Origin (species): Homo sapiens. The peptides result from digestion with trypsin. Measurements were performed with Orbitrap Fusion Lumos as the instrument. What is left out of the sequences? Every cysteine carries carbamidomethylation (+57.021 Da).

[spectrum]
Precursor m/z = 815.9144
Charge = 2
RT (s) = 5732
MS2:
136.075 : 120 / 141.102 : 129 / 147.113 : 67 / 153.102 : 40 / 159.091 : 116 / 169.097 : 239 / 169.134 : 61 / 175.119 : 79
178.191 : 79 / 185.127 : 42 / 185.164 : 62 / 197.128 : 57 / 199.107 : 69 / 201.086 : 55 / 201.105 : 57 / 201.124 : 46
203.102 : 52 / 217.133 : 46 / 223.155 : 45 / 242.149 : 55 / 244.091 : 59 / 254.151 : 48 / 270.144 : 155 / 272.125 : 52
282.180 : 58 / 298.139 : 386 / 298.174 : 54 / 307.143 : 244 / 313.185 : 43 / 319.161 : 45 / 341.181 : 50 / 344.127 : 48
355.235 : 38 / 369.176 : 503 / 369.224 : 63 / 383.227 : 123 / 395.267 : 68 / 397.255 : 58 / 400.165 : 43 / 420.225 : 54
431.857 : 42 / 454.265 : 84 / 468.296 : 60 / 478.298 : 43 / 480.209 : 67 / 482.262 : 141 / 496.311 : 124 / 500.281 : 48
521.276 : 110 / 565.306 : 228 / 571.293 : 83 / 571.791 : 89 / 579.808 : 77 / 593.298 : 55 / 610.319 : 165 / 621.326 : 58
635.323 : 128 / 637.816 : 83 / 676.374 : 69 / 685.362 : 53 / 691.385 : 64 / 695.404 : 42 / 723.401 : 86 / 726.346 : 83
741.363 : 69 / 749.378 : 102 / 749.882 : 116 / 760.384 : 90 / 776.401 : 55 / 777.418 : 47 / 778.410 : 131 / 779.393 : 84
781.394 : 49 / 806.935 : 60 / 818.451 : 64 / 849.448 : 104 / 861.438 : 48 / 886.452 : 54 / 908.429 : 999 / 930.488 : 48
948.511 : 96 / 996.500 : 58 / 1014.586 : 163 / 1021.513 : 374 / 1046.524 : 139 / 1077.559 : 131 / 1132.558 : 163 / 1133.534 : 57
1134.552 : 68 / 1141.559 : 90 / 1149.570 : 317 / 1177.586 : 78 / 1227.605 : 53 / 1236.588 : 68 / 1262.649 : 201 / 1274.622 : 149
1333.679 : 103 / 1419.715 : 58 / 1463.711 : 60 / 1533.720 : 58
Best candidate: PAEALQLPMDYVQR [0.99]
PTMs: none
Calculated mass: 1629.8185 Da
Cleavages seen: 8 of 13
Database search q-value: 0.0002
Precursor neutral mass: 1629.814 Da
Peptide ends: one end was not made by the enzyme
Order taken from the database: P1-A2, P8-D10, Y11-Q13
Ions assigned: 175.119 [y(1)]; 565.306 [y(4)]; 908.429 [y(7)]; 1021.513 [y(8)]; 1149.570 [y(9)]; 1262.649 [y(10)]; 1333.679 [y(11)]; 169.097 [b(2)]; 298.139 [b(3)]; 369.176 [b(4)]; 482.262 [b(5)]; 610.319 [b(6)]; 723.401 [b(7)]; 141.102 [a(2)]; 270.144 [a(3)]; 341.181 [a(4)]; 454.265 [a(5)]; 695.404 [a(7)]; 185.127 [internal AL]; 201.086 [internal AE]; 242.149 [internal LQ]; 272.125 [internal AEA]; 313.185 [internal ALQ]; 344.127 [internal PMD]; 355.235 [internal LQL]; 136.075 [imm. Y]